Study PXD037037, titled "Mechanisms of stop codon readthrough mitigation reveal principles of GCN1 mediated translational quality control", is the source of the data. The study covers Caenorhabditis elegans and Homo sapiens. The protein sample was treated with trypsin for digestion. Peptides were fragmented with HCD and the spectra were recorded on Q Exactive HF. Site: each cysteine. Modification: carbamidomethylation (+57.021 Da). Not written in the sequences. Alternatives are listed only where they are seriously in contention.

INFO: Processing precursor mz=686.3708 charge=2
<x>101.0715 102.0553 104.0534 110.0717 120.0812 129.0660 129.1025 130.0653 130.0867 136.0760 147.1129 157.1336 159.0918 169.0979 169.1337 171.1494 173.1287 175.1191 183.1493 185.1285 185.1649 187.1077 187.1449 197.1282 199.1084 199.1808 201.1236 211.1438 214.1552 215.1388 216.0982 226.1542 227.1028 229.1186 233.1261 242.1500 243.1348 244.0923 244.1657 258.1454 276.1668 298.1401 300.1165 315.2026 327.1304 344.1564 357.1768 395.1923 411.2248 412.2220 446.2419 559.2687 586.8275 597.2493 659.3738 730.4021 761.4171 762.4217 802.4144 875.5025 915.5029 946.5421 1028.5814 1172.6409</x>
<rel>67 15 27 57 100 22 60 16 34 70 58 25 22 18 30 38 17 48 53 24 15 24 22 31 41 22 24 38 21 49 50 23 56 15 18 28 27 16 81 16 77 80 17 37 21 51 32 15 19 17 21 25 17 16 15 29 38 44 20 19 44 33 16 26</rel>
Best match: TNQILDQIMAPK (prob. 99%)
Modifications: none; Formula: C59H102N16O19S; Calculated monoisotopic mass: 1370.7228 Da; Mass error: +3.1 ppm; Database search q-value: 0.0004; Source protein: ATP-dependent DNA helicase II subunit 2 (cku-80, Q21829); Residues: 510-521; Residues whose order the peaks leave open: T1-N2, D6-I8
Labelled peaks:
y1: 147.1129
y2: 244.1657
y3: 315.2026
y4: 446.2419
y7: 802.4144
y8: 915.5029
y9: 1028.5814
b2: 216.0982
b3: 344.1564
y1-H2O: 129.1025
y1-NH3: 130.0867
y2-H2O: 226.1542
b3-NH3: 327.1304
int LDQ: 357.1768
immonium Q: 101.0715
immonium M: 104.0534